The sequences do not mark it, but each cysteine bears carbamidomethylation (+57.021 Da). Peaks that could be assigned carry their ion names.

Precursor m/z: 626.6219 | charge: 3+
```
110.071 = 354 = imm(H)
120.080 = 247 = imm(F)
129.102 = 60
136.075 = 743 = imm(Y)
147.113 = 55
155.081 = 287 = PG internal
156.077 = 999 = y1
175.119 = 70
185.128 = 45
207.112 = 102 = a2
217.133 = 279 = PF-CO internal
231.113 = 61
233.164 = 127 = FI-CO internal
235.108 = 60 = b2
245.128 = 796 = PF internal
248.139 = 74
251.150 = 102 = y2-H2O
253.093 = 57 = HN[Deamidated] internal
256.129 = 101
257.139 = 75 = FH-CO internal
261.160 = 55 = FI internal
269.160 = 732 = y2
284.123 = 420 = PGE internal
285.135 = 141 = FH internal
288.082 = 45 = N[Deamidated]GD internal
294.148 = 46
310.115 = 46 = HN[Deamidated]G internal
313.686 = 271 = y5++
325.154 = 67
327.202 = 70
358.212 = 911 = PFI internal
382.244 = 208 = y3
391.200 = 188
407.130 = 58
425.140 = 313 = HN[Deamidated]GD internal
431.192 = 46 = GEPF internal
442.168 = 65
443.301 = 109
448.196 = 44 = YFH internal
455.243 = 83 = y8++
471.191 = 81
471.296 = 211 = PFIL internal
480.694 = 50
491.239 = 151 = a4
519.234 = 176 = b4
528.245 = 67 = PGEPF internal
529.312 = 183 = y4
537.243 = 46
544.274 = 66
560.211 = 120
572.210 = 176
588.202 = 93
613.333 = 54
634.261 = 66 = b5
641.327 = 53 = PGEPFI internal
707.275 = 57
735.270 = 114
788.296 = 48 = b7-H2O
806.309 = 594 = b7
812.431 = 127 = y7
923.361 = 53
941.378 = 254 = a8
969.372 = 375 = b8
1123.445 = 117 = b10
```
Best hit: AYFHN[Deamidated]GDYPGEPFILH
Estimated confidence: 0.99
PTMs: deamidation on N5
Molecular formula: C90H116N20O25
Backbone bonds with an ion: 12 of 15
From protein: Receptor-type tyrosine-protein phosphatase C (PTPRC, P08575)
Location: 554-569
Residues the ladder does not order: A1-Y2, F3-H4, G6-D7

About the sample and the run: Organism: Homo sapiens. Sample details: clinical group: histologically normal; time: adult; material: B cells; extract: basic reversed-phase peptide fractionation; method: basic reversed-phase fractionation, LTQ Orbitrap Elite; fraction: 11. MS/MS fragmentation: HCD.